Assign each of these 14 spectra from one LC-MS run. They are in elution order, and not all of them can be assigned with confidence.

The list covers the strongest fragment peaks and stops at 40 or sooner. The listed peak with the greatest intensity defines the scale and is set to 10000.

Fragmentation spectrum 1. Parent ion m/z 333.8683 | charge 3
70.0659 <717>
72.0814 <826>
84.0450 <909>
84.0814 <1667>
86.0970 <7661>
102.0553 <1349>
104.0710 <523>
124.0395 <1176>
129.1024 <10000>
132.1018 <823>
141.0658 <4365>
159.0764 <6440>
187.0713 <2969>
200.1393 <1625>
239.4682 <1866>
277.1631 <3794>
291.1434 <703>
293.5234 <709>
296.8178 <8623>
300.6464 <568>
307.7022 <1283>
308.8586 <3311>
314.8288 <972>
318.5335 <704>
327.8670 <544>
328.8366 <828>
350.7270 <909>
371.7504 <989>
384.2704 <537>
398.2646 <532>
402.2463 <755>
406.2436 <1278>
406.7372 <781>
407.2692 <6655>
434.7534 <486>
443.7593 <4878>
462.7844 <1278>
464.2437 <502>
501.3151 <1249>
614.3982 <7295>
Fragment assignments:
132.1018 → y1 +L
614.3982 → y5
307.7022 → y5^2+
371.7504 → y6^2+ +K
407.2692 → y7^2+ +A
187.0713 → b2 +GE
434.7534 → b8^2+
398.2646 → y7-H2O^2+
462.7844 → y8-H2O^2+
159.0764 → a2
327.8670 → precursor-H2O^3+
200.1393 → int AK
70.0659 → imm. P
84.0450 → imm. E-H2O
84.0814 → imm. K-NH3
86.0970 → imm. L/I
102.0553 → imm. E
First choice: GEAKPRKTL
Certainty: 0.99

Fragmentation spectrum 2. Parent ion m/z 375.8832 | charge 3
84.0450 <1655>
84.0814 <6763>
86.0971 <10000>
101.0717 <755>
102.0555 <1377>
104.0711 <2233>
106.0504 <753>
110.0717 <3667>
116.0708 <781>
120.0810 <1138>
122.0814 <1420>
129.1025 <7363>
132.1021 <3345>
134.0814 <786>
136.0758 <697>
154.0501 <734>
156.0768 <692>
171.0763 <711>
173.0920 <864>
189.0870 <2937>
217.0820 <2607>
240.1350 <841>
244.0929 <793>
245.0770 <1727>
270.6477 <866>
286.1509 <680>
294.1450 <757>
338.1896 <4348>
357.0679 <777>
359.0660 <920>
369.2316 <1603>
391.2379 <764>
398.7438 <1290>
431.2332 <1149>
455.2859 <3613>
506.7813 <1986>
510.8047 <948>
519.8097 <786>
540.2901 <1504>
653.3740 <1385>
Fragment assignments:
132.1021 → y1 +I
540.2901 → y4 +HRD
270.6477 → y4^2+
653.3740 → y5 +I
391.2379 → y6^2+ +K
455.2859 → y7^2+ +K
519.8097 → y8^2+ +E
217.0820 → b2 +SE
173.0920 → b3^2+ +K
510.8047 → y8-H2O^2+
189.0870 → a2
84.0450 → imm. E-H2O
84.0814 → imm. K-NH3
86.0971 → imm. L/I
102.0555 → imm. E
110.0717 → imm. H
First choice: SEKKIHRDI
Certainty: 0.99

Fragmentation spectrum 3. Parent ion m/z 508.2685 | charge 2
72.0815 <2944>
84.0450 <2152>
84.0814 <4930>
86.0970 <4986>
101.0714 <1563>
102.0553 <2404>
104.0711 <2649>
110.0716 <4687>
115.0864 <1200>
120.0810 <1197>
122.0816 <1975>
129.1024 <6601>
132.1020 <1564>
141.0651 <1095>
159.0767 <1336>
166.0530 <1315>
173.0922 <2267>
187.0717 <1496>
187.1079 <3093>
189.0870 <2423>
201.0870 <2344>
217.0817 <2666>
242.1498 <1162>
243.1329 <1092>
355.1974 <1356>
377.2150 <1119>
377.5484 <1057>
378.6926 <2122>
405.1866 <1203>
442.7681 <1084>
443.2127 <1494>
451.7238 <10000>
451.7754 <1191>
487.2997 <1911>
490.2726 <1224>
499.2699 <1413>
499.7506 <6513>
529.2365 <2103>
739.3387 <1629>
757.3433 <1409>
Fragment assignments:
132.1020 → y1 +L
487.2997 → y4 +ARQ
529.2365 → b4
378.6926 → b6^2+ +AR
242.1498 → y2-H2O
243.1329 → y2-NH3
739.3387 → b6-NH3
499.2699 → precursor-H2O^2+
499.7506 → precursor-NH3^2+
84.0450 → imm. E-H2O
86.0970 → imm. L/I
101.0714 → imm. Q
102.0553 → imm. E
First choice: RENEARQL
Certainty: 0.90

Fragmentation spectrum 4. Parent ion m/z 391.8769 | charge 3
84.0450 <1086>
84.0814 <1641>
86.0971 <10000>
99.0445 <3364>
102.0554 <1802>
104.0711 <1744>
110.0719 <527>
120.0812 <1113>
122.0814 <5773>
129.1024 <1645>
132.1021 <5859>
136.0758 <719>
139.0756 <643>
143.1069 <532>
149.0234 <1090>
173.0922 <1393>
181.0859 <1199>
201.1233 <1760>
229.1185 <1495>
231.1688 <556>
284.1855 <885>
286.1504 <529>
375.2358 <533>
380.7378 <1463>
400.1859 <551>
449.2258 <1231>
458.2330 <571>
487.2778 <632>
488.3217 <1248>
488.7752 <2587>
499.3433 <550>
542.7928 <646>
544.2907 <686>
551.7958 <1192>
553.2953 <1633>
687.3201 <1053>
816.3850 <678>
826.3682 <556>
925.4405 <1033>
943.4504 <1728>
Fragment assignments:
132.1021 → y1 +L
375.2358 → y3 +RS
488.3217 → y4 +I
487.2778 → y8^2+
551.7958 → y9^2+ +E
201.1233 → y2-H2O
542.7928 → y9-H2O^2+
173.0922 → a2
84.0450 → imm. E-H2O
86.0971 → imm. L/I
102.0554 → imm. E
First choice: AEREAEIRSL
Certainty: 0.90

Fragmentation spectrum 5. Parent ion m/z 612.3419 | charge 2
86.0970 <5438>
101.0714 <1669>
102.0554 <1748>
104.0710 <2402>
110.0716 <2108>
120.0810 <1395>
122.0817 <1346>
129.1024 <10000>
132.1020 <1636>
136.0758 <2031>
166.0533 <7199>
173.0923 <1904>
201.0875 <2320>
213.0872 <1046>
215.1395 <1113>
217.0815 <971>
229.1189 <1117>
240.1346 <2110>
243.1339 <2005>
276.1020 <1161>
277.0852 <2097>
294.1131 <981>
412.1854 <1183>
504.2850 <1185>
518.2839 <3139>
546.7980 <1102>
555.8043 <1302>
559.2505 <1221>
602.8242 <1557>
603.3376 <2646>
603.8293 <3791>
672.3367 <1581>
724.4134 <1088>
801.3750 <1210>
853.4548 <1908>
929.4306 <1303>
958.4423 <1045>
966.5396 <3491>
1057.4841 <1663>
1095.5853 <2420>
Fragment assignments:
132.1020 → y1 +L
724.4134 → y6
853.4548 → y7 +E
966.5396 → y8 +I
1095.5853 → y9 +E
518.2839 → b8^2+
546.7980 → b9^2+ +G
240.1346 → b2-H2O
603.3376 → precursor-H2O^2+
603.8293 → precursor-NH3^2+
86.0970 → imm. L/I
102.0554 → imm. E
110.0716 → imm. H
First choice: KEIEERLHGL
Certainty: 0.99

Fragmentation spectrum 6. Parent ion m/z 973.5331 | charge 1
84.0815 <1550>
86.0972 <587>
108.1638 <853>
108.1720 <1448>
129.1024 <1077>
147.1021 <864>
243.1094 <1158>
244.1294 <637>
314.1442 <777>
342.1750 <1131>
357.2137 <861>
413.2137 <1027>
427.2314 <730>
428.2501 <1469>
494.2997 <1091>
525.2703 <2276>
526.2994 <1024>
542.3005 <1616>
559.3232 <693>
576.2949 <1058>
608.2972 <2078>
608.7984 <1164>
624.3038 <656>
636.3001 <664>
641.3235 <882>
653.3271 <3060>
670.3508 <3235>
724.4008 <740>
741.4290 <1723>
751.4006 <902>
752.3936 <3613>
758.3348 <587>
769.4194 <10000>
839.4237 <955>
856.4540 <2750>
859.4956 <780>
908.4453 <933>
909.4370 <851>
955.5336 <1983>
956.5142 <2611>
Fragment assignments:
244.1294 → b2 +KD
357.2137 → b3 +L
428.2501 → b4 +A
670.3508 → b6 +NQ
769.4194 → b7 +V
856.4540 → b8 +S
525.2703 → b5-NH3
653.3271 → b6-NH3
752.3936 → b7-NH3
839.4237 → b8-NH3
741.4290 → a7
956.5142 → precursor-NH3
243.1094 → int NQ
314.1442 → int ANQ
342.1750 → int NQV
413.2137 → int ANQV
427.2314 → int LANQ
84.0815 → imm. K-NH3
86.0972 → imm. L/I
First choice: KDLANQVSV
Certainty: 0.99

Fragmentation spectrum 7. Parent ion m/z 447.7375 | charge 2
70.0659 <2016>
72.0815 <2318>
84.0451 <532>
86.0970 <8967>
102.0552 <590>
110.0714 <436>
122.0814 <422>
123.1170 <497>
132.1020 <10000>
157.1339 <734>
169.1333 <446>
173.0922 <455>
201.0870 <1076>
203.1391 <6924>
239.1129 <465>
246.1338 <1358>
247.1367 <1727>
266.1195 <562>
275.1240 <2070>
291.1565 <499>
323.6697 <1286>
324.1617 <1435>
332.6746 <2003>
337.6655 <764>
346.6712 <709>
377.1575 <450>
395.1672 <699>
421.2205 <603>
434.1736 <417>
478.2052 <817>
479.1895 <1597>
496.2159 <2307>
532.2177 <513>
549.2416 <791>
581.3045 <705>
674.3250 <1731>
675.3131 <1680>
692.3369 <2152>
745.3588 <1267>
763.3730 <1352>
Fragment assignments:
132.1020 → y1 +L
203.1391 → y2 +A
395.1672 → b3 +QEH
496.2159 → b4 +T
692.3369 → b6 +PV
346.6712 → b6^2+
763.3730 → b7 +A
377.1575 → b3-H2O
478.2052 → b4-H2O
479.1895 → b4-NH3
674.3250 → b6-H2O
675.3131 → b6-NH3
337.6655 → b6-H2O^2+
745.3588 → b7-H2O
239.1129 → int HT
70.0659 → imm. P
72.0815 → imm. V
84.0451 → imm. E-H2O
86.0970 → imm. L/I
102.0552 → imm. E
110.0714 → imm. H
First choice: QEHTPVAL
Certainty: 0.99

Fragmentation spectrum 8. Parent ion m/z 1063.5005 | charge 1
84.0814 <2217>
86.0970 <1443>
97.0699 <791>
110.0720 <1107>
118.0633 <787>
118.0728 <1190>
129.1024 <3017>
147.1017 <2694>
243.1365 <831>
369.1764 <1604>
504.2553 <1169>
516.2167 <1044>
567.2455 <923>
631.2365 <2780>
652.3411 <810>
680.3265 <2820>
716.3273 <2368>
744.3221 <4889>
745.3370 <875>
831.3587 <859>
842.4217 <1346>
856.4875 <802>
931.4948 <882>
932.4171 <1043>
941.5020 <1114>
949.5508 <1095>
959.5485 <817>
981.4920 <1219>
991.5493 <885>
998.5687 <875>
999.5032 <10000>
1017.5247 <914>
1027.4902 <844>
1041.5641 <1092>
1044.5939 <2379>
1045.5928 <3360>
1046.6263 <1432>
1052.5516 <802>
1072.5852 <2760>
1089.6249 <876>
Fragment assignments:
369.1764 → b3 +[Gln->pyro-Glu]-QEK
516.2167 → b4 +M[Oxidation]
631.2365 → b5 +D
744.3221 → b6 +I
831.3587 → b7 +S
932.4171 → b8 +T
567.2455 → b5-CH4SO
680.3265 → b6-CH4SO
716.3273 → a6
999.5032 → precursor-CH4SO
84.0814 → imm. K-NH3
86.0970 → imm. L/I
First choice: [Gln->pyro-Glu]-QEKM[Oxidation]DISTL
Certainty: 0.99

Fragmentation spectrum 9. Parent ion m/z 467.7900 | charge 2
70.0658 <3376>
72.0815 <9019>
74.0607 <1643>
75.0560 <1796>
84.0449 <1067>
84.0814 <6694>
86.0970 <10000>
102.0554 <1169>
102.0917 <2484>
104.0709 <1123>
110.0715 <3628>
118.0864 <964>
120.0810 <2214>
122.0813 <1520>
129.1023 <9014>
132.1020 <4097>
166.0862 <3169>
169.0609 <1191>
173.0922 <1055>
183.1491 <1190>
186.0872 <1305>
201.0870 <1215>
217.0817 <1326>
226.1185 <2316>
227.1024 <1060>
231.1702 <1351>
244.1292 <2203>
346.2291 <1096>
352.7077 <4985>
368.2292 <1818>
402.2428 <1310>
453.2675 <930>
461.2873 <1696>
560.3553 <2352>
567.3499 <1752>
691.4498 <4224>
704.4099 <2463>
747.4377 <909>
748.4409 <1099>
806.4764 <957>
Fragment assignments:
132.1020 → y1 +L
231.1702 → y2 +V
368.2292 → y3 +H
691.4498 → y6 +PIL
346.2291 → y6^2+
806.4764 → y7 +D
244.1292 → b2 +KD
567.3499 → b5 +PIL
704.4099 → b6 +H
352.7077 → b6^2+
402.2428 → b7^2+ +V
226.1185 → b2-H2O
227.1024 → b2-NH3
461.2873 → int PILH
560.3553 → int PILHV
70.0658 → imm. P
72.0815 → imm. V
84.0814 → imm. K-NH3
86.0970 → imm. L/I
110.0715 → imm. H
First choice: KDPILHVL
Certainty: 0.99

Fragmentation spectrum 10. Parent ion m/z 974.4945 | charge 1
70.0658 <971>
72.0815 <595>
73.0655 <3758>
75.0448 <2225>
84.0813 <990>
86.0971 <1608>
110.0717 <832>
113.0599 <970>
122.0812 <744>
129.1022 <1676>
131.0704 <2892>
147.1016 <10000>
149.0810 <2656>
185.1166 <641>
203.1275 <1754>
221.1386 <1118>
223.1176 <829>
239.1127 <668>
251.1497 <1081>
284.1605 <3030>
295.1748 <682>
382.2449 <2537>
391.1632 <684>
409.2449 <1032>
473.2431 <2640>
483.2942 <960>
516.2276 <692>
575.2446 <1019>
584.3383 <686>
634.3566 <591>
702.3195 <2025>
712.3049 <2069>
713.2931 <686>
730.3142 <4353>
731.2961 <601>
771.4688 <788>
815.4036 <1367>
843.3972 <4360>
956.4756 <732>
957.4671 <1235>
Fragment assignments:
382.2449 → y3 +HIL
483.2942 → y4 +T
584.3383 → y5 +T
391.1632 → b3 +NEF
730.3142 → b6 +TTH
843.3972 → b7 +I
575.2446 → b5-H2O
712.3049 → b6-H2O
713.2931 → b6-NH3
702.3195 → a6
815.4036 → a7
956.4756 → precursor-H2O
957.4671 → precursor-NH3
86.0971 → imm. L/I
110.0717 → imm. H
First choice: NEFTTHIL
Certainty: 0.99

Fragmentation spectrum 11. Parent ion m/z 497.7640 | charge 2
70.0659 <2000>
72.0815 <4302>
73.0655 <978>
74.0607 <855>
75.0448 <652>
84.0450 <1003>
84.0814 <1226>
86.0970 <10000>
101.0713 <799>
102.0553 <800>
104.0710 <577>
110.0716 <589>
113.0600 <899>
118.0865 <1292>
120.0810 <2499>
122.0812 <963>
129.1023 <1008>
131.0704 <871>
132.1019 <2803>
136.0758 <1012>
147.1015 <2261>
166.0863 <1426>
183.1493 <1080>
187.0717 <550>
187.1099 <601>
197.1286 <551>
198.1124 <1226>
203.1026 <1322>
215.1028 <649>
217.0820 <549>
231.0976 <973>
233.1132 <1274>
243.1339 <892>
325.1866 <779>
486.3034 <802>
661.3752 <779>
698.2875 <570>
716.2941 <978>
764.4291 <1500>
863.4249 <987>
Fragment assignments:
132.1019 → y1 +L
764.4291 → y6
231.0976 → b2 +TE
863.4249 → b7
243.1339 → y2-H2O
74.0607 → a1
203.1026 → a2
84.0450 → imm. E-H2O
86.0970 → imm. L/I
102.0553 → imm. E
120.0810 → imm. F
First choice: TEIRFSEL
Certainty: 0.85

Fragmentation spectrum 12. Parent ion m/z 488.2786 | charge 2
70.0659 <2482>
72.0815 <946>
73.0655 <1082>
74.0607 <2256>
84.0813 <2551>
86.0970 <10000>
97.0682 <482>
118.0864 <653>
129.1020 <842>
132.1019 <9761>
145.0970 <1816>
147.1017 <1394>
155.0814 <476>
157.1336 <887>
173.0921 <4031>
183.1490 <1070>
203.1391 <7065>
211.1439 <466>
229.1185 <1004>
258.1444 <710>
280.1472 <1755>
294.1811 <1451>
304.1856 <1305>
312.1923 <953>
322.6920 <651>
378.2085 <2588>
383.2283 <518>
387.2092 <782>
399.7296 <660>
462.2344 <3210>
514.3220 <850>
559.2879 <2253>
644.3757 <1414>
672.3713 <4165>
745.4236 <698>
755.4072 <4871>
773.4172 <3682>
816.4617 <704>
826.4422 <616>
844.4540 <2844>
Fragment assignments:
132.1019 → y1 +I
203.1391 → y2 +A
304.1856 → y3 +T
514.3220 → y5 +PI
258.1444 → b2 +KE
462.2344 → b4 +GF
559.2879 → b5 +P
280.1472 → b5^2+
672.3713 → b6 +I
773.4172 → b7 +T
387.2092 → b7^2+
844.4540 → b8 +A
755.4072 → b7-H2O
378.2085 → b7-H2O^2+
826.4422 → b8-H2O
644.3757 → a6
745.4236 → a7
816.4617 → a8
145.0970 → int TA-CO
155.0814 → int TA-H2O
173.0921 → int TA
183.1490 → int PI-CO
211.1439 → int PI
294.1811 → int PIT-H2O
312.1923 → int PIT
383.2283 → int PITA
70.0659 → imm. P
74.0607 → imm. T
84.0813 → imm. K-NH3
86.0970 → imm. L/I
First choice: KEGFPITAI
Certainty: 0.60
Other contenders: KEGFPITAL (0.35)

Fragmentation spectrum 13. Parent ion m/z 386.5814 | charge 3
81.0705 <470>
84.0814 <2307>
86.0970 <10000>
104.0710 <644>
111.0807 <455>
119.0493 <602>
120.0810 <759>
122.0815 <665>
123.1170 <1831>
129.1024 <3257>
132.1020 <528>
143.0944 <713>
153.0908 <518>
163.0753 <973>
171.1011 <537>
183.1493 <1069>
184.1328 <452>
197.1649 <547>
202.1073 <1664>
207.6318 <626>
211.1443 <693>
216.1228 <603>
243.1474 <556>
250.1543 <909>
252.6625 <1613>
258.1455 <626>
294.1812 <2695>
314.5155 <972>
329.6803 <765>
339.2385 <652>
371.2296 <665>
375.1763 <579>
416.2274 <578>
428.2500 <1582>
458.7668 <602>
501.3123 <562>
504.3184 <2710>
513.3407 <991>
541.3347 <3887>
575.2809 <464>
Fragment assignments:
294.1812 → y2 +KF
504.3184 → y4 +PI
252.6625 → y4^2+
258.1455 → b2 +KE
428.2500 → b4 +AV
541.3347 → b5 +I
513.3407 → a5
183.1493 → int LP-CO
211.1443 → int LP
339.2385 → int PIK
84.0814 → imm. K-NH3
86.0970 → imm. L/I
120.0810 → imm. F
First choice: KEAVILPIKF
Certainty: 0.99

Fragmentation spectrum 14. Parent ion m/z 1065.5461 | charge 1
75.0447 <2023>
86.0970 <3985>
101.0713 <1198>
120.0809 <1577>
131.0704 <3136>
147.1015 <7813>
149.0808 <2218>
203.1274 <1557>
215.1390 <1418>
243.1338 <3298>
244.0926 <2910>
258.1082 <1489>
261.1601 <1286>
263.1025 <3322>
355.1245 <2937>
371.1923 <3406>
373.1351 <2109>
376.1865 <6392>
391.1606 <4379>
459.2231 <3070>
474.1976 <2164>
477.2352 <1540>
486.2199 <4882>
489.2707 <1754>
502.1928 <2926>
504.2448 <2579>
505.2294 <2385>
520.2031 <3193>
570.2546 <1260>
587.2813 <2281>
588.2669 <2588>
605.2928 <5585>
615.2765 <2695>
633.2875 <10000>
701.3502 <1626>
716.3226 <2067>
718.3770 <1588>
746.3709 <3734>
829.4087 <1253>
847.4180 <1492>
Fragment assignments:
243.1338 → b2 +IE
371.1923 → b3 +Q
486.2199 → b4 +D
633.2875 → b5 +F
746.3709 → b6 +I
847.4180 → b7 +T
615.2765 → b5-H2O
829.4087 → b7-H2O
215.1390 → a2
605.2928 → a5
718.3770 → a6
355.1245 → int EQD-H2O
373.1351 → int EQD
376.1865 → int DFI
391.1606 → int QDF
477.2352 → int DFIT
504.2448 → int QDFI
520.2031 → int EQDF
86.0970 → imm. L/I
101.0713 → imm. Q
120.0809 → imm. F
First choice: IEQDFITSL
Certainty: 0.99

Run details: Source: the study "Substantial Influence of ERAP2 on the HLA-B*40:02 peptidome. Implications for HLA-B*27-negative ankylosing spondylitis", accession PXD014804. Sample from Homo sapiens. Sample conditions: strain: HMy2.C1R transfected with HLA-B*40:02; material: B lymphoblastoid cells; extract: HLA class I-bound peptides (W6/32 immunoaffinity, acid elution). No protease was added before measurement. Instrument: Q Exactive; fragmentation: HCD.